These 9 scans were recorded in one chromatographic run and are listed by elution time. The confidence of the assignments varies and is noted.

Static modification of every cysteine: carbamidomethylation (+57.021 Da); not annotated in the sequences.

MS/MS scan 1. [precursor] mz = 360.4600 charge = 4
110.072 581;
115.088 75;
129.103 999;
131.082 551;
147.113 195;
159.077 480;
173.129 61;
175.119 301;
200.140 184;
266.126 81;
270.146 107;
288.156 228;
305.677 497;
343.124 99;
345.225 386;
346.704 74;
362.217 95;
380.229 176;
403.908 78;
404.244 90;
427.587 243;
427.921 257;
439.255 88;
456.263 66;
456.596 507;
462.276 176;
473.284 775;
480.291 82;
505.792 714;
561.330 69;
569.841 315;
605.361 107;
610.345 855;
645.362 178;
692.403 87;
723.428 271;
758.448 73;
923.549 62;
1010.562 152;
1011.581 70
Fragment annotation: y1 175.12, y3 345.23, y4 473.28, y5 610.35, y5^2 305.68, y6 723.43, y6^2 362.22, y8 923.55, y8^2 462.28, y9^2 505.79, y10^2 569.84, y10^3 380.23, y11^2 605.36, y11^3 403.91, y12^3 427.59, y13^3 456.60, b2 159.08, y4-17 456.26, y10-17^2 561.33, a2 131.08, AK internal 200.14, HQ internal 266.13, SSL-18 internal 270.15, SSL internal 288.16, immonium H 110.07, y11^3 13C 404.24, y12^3 13C 427.92
Rank 1: ASAAKSSLIHQGIR
Posterior probability: 0.99
Modified residues: none | Molecular formula: C61H107N21O19 | Matched intensity: 79% | Organism: Homo sapiens

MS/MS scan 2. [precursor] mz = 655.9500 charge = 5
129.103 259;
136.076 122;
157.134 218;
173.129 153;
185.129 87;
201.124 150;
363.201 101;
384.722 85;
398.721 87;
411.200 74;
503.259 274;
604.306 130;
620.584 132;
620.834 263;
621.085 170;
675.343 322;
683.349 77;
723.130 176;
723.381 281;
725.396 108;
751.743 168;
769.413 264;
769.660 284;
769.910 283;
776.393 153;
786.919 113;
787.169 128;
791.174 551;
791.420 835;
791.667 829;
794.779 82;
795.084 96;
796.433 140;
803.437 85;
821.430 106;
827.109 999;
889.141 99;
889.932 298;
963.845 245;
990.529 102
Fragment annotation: y5 503.26, y6 604.31, y7 675.34, y8 803.44, y21^3 795.08, b2 201.12, b7 725.40, b7^2 363.20, b8 796.43, b8^2 398.72, a2 173.13, PQNA internal 411.20, immonium Y 136.08
Rank 1: LSGKPQNAPEGYQN(+0.98)RLKVLYSQKATPGSSR
Posterior probability: 0.35
Alternatives: LSGKPQNAPEGYQ(+0.98)NRLKVLYSQKATPGSSR [0.25]; LSGKPQNAPEGYQNRLKVLYSQ(+0.98)KATPGSSR [0.25]; anything else [0.15]
Organism: Homo sapiens

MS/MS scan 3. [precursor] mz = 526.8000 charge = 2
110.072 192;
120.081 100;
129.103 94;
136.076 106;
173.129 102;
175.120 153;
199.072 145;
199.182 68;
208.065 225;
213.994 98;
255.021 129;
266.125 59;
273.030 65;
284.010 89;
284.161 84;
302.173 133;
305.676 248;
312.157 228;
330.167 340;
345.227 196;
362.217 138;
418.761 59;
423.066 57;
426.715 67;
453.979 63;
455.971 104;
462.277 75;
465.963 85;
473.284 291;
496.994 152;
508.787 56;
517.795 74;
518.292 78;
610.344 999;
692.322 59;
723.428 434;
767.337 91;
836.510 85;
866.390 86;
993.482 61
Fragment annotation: y1 175.12, y3 345.23, y4 473.28, y5 610.34, y5^2 305.68, y6 723.43, y6^2 362.22, y7 836.51, y7^2 418.76, y8^2 462.28, b3 330.17, b2-18 199.07, b3-18 312.16, a3 302.17, p-18^2 517.80, HQ internal 266.13, immonium H 110.07, p-18^2 13C 518.29
Rank 1: (+42.01)-SSLIHQGIR
Posterior probability: 0.99
Modified residues: acetylation on the N-terminus | Molecular formula: C45H77N15O14 | Matched intensity: 66% | Organism: Homo sapiens

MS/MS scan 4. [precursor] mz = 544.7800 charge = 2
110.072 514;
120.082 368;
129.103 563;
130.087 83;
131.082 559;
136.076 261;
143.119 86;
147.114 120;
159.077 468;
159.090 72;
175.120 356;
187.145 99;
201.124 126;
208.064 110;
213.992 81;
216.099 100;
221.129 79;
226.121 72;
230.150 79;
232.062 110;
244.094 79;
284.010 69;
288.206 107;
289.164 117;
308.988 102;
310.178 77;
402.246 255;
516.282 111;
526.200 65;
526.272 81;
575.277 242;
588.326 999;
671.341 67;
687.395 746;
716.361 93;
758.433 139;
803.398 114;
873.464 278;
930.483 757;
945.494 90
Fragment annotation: y1 175.12, y2 289.16, y3 402.25, y4 588.33, y5 687.40, y6 758.43, y7 873.46, y8 930.48, b2 159.08, b3 216.10, a2 131.08, AGN(+0.98) internal 244.09, immonium W 159.09
Rank 1: SAGN(+0.98)AVWLNR
Posterior probability: 0.99
Modified residues: deamidation on N4 | Molecular formula: C47H73N15O15 | Matched intensity: 55% | Organism: Homo sapiens

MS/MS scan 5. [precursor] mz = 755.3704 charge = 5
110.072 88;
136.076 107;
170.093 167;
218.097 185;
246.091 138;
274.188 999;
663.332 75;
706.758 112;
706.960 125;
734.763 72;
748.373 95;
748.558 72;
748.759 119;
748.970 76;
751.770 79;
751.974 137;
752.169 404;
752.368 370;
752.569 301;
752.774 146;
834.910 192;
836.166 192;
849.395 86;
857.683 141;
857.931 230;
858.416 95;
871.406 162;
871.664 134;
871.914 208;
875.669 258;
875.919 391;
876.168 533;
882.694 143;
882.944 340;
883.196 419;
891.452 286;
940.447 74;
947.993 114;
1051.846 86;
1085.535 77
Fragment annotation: y2 274.19, y5 663.33, y15^2 834.91, y16^2 891.45, y17^2 947.99, b2 246.09, y16-17^2 882.94, b16-18^2 849.40, a2 218.10, p-18^5 751.77, p-17^5 751.97, immonium H 110.07, immonium Y 136.08, p-17^5 13C 752.17, p-17^5 13C2 752.37, p-17^5 13C3 752.57
Rank 1: NMTSHSARVGSLSWNSYILSSGSRSGHIHHHDVR
Posterior probability: 0.60
Alternatives: anything else [0.40]

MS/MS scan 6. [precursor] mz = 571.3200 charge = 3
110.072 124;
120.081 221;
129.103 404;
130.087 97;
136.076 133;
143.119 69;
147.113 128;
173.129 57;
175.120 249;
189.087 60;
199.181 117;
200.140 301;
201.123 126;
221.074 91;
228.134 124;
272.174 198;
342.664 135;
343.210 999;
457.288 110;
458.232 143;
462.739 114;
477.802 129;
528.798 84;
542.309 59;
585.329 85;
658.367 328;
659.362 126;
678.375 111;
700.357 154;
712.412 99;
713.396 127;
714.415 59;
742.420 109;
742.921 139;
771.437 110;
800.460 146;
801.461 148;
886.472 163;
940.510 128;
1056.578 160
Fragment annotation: y1 175.12, y2 272.17, y4 457.29, y6 658.37, y7 771.44, y8 886.47, y10 1056.58, y10^2 528.80, y11^2 585.33, y12^2 678.38, y13^2 742.42, b2 228.13, b4 542.31, b6 712.41, b8 940.51, a2 200.14, y13^2 13C 742.92
Rank 1: NLKWIGLDLSNGKPR at M+1
Posterior probability: 0.90
Modified residues: none | Molecular formula: C77H127N23O21 | Matched intensity: 40% | Organism: Homo sapiens

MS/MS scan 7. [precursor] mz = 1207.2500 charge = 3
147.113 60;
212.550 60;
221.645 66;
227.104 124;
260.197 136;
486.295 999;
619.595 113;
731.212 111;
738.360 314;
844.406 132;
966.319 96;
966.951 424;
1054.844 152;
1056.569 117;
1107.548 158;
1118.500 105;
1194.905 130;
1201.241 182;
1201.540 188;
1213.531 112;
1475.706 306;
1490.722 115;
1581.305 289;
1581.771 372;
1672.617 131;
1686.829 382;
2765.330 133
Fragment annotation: y1 147.11, y2 260.20, y4 486.30, y9 1056.57, y15^2 844.41, y28^2 1581.77, b14 1475.71, b14^2 738.36, b18^2 966.95, p-18^3 1201.24, PE internal 227.10
Rank 1: ADIGTPSNFQHIGHVGWDPNTGFDLNN(+0.98)LDPELK
Posterior probability: 0.25
Alternatives: ADIGTPSNFQHIGHVGWDPNTGFDLN(+0.98)NLDPELK [0.25]; ADIGTPSNFQHIGHVGWDPNTGFDLNNLDPELK at M+1 [0.05]; anything else [0.45]

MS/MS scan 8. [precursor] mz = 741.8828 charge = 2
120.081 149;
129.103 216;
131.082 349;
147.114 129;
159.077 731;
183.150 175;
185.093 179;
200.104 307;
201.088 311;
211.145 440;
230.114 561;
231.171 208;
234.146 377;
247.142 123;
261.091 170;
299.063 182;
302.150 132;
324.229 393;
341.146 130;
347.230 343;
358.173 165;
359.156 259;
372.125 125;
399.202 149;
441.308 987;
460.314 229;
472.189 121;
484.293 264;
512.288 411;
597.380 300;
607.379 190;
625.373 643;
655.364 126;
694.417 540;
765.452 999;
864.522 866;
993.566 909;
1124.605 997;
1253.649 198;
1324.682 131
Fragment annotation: y1 147.11, y2 234.15, y3 347.23, y4 460.31, y5 607.38, y6 694.42, y7 765.45, y8 864.52, y9 993.57, y10 1124.61, y11 1253.65, y12 1324.68, b2 159.08, b3 230.11, b4 359.16, y1-18 129.10, b4-18 341.15, b5-18 472.19, a2 131.08, AQ(+0.98) internal 201.09, Q(+0.98)M internal 261.09, immonium F 120.08
Rank 1: SAAQ(+0.98)MEVASFLLSK
Posterior probability: 0.99
Modified residues: deamidation on Q4 | Molecular formula: C65H107N15O22S | Matched intensity: 63% | Organism: Homo sapiens

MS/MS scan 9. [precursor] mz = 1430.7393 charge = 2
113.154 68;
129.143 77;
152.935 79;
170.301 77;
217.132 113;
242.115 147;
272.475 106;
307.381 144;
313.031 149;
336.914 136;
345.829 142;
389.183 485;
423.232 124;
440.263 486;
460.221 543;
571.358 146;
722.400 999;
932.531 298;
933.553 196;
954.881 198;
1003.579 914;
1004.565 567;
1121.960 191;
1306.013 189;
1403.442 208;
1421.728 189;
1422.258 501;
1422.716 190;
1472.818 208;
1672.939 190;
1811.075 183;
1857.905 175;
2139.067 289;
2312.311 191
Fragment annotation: y4 440.26, y7 722.40, y9 932.53, y10 1003.58, y14 1472.82, y16 1672.94, b2 242.12, b3 389.18, b4 460.22, b16 1857.91, b19 2139.07, y4-17 423.23, p-18^2 1421.73
Rank 1: (+42.01)-AQFAFESDLHSLLQLDAPIPNAPPAR
Posterior probability: 0.90
Modified residues: acetylation on the N-terminus | Molecular formula: C130H198N34O39 | Matched intensity: 57% | Organism: Homo sapiens

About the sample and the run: Sample species: Homo sapiens. Proteins were subjected to digestion with trypsin. Ion dissociation was performed by HCD.